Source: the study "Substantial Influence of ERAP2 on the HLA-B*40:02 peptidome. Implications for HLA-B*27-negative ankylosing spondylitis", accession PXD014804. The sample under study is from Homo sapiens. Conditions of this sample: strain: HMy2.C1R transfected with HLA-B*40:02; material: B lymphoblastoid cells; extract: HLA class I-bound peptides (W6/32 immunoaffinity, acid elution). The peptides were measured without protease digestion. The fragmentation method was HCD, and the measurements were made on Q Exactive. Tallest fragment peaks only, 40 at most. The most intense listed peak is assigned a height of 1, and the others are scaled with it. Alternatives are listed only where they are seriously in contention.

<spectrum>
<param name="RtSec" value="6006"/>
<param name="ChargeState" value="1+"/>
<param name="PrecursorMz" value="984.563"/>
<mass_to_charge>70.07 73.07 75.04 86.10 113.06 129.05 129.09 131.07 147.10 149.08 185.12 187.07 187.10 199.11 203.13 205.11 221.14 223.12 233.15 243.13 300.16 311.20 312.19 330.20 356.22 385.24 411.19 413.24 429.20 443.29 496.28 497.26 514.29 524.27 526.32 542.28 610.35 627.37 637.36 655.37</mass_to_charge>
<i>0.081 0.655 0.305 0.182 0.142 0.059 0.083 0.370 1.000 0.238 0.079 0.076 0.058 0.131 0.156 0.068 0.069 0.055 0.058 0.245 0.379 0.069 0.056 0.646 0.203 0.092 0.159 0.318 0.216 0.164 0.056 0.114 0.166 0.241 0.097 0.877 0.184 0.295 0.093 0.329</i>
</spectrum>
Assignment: LELGEIPTL (near certain)
Modified residues: none | Formula: C45H77N9O15 | Calculated monoisotopic mass: 983.5539 Da | Protein match: S-phase kinase-associated protein 2 (SKP2, Q13309) | Position in protein: 354-362 | Precursor neutral mass: 983.556 Da | Order not shown by the fragments: L1-E2, T8-L9
Marked peaks:
542.28 b5
330.20 y3
300.16 internal ELG
655.37 b6
413.24 b4
627.37 a6
243.13 b2
524.27 b5-H2O
429.20 internal ELGE
356.22 b3
86.10 imm L/I
514.29 a5
443.29 y4
637.36 b6-H2O
385.24 a4
70.07 imm P
233.15 y2
312.19 y3-H2O